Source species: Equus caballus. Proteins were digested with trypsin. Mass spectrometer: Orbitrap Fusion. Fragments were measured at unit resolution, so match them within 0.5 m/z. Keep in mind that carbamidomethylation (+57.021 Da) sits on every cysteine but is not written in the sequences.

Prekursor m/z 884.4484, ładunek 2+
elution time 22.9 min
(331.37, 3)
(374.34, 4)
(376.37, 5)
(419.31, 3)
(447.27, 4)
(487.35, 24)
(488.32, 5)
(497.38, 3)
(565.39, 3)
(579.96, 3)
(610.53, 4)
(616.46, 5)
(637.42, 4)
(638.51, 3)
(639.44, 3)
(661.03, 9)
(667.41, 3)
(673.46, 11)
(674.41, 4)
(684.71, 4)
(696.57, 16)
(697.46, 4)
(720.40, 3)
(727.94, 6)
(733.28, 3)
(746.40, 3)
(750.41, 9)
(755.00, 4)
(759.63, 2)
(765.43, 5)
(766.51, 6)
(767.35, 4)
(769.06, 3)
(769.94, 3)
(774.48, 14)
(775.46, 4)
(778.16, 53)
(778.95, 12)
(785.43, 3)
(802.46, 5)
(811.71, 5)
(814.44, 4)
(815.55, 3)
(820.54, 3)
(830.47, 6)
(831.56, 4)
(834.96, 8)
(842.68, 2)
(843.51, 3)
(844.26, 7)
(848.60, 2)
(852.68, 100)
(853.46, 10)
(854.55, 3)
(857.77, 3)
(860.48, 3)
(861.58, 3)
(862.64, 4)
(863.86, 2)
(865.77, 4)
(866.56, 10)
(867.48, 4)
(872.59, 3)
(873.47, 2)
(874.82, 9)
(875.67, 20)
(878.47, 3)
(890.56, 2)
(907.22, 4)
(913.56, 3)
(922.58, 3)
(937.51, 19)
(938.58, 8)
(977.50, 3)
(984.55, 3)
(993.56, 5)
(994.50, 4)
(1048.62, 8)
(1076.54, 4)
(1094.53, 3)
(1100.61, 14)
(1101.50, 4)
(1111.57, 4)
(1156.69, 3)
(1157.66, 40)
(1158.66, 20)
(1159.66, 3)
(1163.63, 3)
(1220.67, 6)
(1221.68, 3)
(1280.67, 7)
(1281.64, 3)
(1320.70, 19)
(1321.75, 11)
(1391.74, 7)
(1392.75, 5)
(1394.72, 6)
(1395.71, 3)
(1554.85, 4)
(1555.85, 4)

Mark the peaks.
374.34: y3 +NLK | 750.41: y6 +NM(ox)D | 878.47: y7 +K | 977.50: y8 +V | 1048.62: y9 +A | 1163.63: y10 +D | 1220.67: y11 +G | 778.16: y14^2 +TSF | 720.40: b7 | 890.56: b9 +AV | 1394.72: b13 | 733.28: y6-17 | 860.48: y7-18 | 872.59: b9-18 | 875.67: precursor-18^2 | 1221.68: y11 13C | 1395.71: b13 13C

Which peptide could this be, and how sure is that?
1. VLTSFGDAVKNM(ox)DNLK [99%]

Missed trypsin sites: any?
Yes: after K10 (1 in all).

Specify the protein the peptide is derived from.
Globin B1 (LOC100068926, F6RF57), residues 68 to 83; number of other genes with the same peptide: 5.